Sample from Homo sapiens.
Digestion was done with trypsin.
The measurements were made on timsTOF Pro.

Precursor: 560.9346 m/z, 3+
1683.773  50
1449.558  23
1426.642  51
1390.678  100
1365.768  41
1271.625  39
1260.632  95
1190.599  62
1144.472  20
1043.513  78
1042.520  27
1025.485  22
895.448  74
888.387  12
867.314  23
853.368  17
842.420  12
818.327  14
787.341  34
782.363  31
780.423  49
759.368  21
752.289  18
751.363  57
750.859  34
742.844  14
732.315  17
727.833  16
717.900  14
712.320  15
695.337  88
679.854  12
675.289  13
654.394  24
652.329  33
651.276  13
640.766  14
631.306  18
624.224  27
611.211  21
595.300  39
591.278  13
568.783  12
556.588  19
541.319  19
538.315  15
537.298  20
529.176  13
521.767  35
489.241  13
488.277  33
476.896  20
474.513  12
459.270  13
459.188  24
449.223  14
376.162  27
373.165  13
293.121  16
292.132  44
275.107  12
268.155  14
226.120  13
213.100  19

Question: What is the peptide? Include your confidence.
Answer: YQEAFFDKDYINK - 0.99

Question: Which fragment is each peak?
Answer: 1260.632 = y10 | 695.337 = y11 2+ | 895.448 = y7 | 751.363 = y12-NH3 2+ 13C | 780.423 = y6 | 292.132 = b2 | 595.300 = y9 2+ | 521.767 = y8 2+ | 750.859 = y12-NH3 2+ | 652.329 = y5 | 1042.520 = y8 | 1025.485 = y8-NH3 | 759.368 = y12 2+ | 1144.472 = b9 | 537.298 = y4 | 275.107 = b2-NH3

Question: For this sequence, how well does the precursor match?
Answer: Since the calculated m/z is 560.9350, the error works out to -0.7 ppm.

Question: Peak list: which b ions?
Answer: b2 and b9.